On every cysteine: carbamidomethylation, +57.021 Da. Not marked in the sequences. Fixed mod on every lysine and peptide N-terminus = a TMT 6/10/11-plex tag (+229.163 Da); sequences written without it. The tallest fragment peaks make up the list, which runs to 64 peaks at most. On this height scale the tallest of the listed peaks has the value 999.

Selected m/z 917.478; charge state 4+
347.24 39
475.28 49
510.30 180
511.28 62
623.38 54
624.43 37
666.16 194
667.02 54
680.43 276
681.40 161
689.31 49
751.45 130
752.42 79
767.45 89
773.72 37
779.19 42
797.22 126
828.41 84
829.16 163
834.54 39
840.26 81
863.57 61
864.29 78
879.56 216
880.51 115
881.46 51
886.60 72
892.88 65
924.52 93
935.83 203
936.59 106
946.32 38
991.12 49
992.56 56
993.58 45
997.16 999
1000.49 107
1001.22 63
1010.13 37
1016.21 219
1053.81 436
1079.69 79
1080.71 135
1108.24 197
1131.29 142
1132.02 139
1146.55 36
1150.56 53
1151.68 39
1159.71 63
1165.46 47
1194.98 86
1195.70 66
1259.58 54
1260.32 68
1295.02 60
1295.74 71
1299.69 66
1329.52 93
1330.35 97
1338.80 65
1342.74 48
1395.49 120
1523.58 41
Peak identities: 347.24 = y3, 510.30 = y4, 511.28 = y4 isotope, 623.38 = y5, 666.16 = b8++, 680.43 = y6, 681.40 = y6 isotope, 751.45 = y7, 752.42 = y7 isotope, 779.19 = b10++, 828.41 = b11++, 879.56 = y8, 880.51 = y8 isotope, 935.83 = b13++, 992.56 = y9, 993.58 = y9 isotope, 1000.49 = b14++, 1079.69 = y10, 1150.56 = y11, 1151.68 = y11 isotope, 1194.98 = b18++
Putative peptide: VEGQLGCKPEVTIECTGAEASIQAGIYATR
Confidence: confident, 99%
Formula: C151[13C]8H262N40[15N]2O52S2; Calculated monoisotopic mass: 3665.8799 Da; Bonds covered: 15 of 29; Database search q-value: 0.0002; Source protein: Sorbitol dehydrogenase (SORD, Q00796); Position in protein: 236-265

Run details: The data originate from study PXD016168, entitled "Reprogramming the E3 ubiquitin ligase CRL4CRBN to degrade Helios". The sample comes from Homo sapiens. Experimental condition: run type: fraction series; strain: Jurkat; material: cells; health: T-cell acute lymphoblastic leukemia cell line; time: 4 hours; tmt channels: vehicle (DMSO) x3, ALV1 1 µM, ALV2 1 µM; fraction: 8. Protease for the digest: trypsin. Mass spectrometer: Orbitrap Fusion Lumos. Fragmentation method: CID. MS2 resolution: low (0.5 m/z tolerance).